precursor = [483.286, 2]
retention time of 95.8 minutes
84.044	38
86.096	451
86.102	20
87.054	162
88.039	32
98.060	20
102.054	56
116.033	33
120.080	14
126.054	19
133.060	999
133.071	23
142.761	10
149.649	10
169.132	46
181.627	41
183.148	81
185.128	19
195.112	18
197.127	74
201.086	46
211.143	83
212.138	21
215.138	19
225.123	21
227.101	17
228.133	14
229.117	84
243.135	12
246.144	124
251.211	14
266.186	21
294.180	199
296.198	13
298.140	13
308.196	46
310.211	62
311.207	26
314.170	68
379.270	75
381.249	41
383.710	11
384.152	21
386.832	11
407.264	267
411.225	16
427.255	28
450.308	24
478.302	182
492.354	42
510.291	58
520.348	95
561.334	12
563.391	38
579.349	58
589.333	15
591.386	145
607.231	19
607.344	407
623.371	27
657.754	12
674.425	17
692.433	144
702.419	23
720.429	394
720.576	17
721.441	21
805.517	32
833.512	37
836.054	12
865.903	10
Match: IPPVLAELN, 99%
Modified residues: none
Chemical formula: C45H76N10O13
Calculated mass: 964.5593 Da
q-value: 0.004
Neutral mass: 964.557 Da
Matched peaks: E-H2O immonium at 84.044, L/I immonium at 86.096, N immonium at 87.054, E immonium at 102.054, y1-NH3 at 116.033, y1 at 133.060, int PV-CO at 169.132, a2 at 183.148, int LA at 185.128, int PP at 195.112, int PV at 197.127, int AE at 201.086, b2 at 211.143, int EL-CO at 215.138, int EL-H2O at 225.123, y2-H2O at 228.133, y2-NH3 at 229.117, int EL at 243.135, y2 at 246.144, int PPV at 294.180, b3 at 308.196, int PVL at 310.211, int LAE at 314.170, a4 at 379.270, int PVLA at 381.249, b4 at 407.264, int LAEL at 427.255, int PPVLA at 478.302, a5 at 492.354, int PVLAE at 510.291, b5 at 520.348, a6 at 563.391, b6 at 591.386, int PPVLAE at 607.344, int PVLAEL at 623.371, a7 at 692.433, b7-H2O at 702.419, b7 at 720.429, a8 at 805.517, b8 at 833.512

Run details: The analysed material came from Arabidopsis thaliana. Sample details: genotype: DCS2 overexpression (YFP tag); treatment: immunoprecipitation bait DCS2 (YFP tag). The peptides come from proteins digested with trypsin. Recorded with HCD fragmentation (instrument: Orbitrap Fusion).